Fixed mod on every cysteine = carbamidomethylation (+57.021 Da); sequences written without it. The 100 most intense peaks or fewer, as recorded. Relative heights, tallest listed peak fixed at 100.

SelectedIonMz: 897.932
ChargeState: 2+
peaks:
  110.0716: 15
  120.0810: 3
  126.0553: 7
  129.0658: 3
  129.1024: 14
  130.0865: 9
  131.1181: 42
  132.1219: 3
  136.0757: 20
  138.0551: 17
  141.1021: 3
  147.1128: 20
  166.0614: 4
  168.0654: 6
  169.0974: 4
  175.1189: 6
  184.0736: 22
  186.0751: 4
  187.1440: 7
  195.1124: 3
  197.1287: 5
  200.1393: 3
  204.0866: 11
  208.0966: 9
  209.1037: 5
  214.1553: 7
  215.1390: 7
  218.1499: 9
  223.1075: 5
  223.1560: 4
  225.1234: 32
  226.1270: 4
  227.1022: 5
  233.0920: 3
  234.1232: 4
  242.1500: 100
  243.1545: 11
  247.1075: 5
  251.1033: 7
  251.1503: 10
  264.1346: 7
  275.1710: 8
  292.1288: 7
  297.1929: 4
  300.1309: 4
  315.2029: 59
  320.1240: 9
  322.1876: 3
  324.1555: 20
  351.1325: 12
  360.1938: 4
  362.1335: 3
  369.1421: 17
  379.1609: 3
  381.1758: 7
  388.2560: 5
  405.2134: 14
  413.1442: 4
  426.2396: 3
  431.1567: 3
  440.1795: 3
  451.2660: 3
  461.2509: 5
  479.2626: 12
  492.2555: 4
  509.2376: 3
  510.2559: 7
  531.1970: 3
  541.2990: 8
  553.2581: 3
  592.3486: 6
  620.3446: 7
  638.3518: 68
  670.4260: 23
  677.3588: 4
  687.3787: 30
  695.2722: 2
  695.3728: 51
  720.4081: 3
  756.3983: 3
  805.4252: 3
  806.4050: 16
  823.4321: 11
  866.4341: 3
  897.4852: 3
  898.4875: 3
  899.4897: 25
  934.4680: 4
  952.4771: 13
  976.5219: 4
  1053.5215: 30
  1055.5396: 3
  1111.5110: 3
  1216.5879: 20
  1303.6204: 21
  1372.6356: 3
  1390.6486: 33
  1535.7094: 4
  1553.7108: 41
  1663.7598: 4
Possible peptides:
#1 IQYSSYTEQGPPEPAK (0.99)
Modifications: none | Elemental formula: C80H119N19O28 | Explained intensity: 63% | Bond coverage: 13 of 15 | Observed mass: 1793.849 Da | Residues whose order the peaks leave open: I1-Q2, P12-E13
Interpreted peaks: 147.1128 y1, 218.1499 y2, 315.2029 y3, 541.2990 y5, 638.3518 y6, 695.3728 y7, 823.4321 y8, 952.4771 y9, 1053.5215 y10, 1216.5879 y11, 1303.6204 y12, 1390.6486 y13, 1553.7108 y14, 242.1500 b2, 405.2134 b3, 129.1024 y1-H2O, 130.0865 y1-NH3, 200.1393 y2-H2O, 297.1929 y3-H2O, 426.2396 y4-H2O, 620.3446 y6-H2O, 677.3588 y7-H2O, 805.4252 y8-H2O, 806.4050 y8-NH3, 934.4680 y9-H2O, 1372.6356 y13-H2O, 1535.7094 y14-H2O, 1663.7598 y15-H2O, 225.1234 b2-NH3, 214.1553 a2, 141.1021 PA-CO internal, 169.0974 PA internal, 195.1124 PP internal, 223.1075 YS-CO internal, 227.1022 PE internal, 233.0920 YS-H2O internal, 251.1033 YS internal, 264.1346 QY-CO internal, 292.1288 QY internal, 324.1555 PPE internal, 379.1609 QYS internal, 381.1758 GPPE internal, 136.0757 imm. Y, 226.1270 b2-NH3+i, 243.1545 b2+i

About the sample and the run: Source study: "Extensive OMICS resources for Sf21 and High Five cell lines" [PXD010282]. Organisms in this study: Spodoptera frugiperda and Trichoplusia ni. Sample details: strain: Sf21; material: cells; extract: tryptic peptides, high pH reversed-phase prefractionated; method: MaxQuant Andromeda peak list, HCD FTMS. Proteolysis was carried out with trypsin. Note that fragments of known charge are reported as if singly charged.